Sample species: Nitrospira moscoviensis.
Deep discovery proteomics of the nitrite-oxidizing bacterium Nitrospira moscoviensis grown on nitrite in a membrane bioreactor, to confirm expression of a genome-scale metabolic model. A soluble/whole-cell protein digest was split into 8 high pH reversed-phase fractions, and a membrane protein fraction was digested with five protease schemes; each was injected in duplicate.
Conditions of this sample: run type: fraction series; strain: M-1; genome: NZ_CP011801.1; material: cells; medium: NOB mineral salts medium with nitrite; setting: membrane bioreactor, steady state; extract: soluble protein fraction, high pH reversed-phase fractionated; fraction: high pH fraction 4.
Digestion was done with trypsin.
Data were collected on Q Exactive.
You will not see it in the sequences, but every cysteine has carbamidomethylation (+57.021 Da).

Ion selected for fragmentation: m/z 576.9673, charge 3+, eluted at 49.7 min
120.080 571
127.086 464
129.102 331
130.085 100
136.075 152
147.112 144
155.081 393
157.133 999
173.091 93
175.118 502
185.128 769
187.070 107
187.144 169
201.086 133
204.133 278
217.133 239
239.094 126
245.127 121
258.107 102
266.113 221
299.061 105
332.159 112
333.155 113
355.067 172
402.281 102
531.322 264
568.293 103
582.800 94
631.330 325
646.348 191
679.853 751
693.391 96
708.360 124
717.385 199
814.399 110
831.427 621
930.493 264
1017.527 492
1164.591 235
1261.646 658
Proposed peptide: LAEGPPFSVNADEVKR
ID confidence: 99%
Error: -2.4 ppm
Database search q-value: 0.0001
Protein: Thiopurine S-methyltransferase (tpm, A0A0K2GB89)
Residues: 161-176
Taxon: Nitrospira moscoviensis
Measured neutral mass: 1727.880 Da
Stretches of unproven order: L1-A2, V14-K15
Matched peaks:
- a2, 157.133
- b2, 185.128
- y12^2+, 679.853
- y11, 1261.646
- y7, 831.427
- imm(F), 120.080
- y1, 175.118
- y9, 1017.527
- GP-CO internal, 127.086
- GP internal, 155.081
- y11^2+, 631.330
- y4, 531.322
- y8, 930.493
- PF-CO internal, 217.133
- y10, 1164.591
- y6, 717.385
- y5, 646.348
- AE internal, 201.086
- y13^2+, 708.360
- PF internal, 245.127
- PFS internal, 332.159
- y7-NH3, 814.399
- EG internal, 187.070
- y3, 402.281
- AEG internal, 258.107
- y10^2+, 582.800
- AE-CO internal, 173.091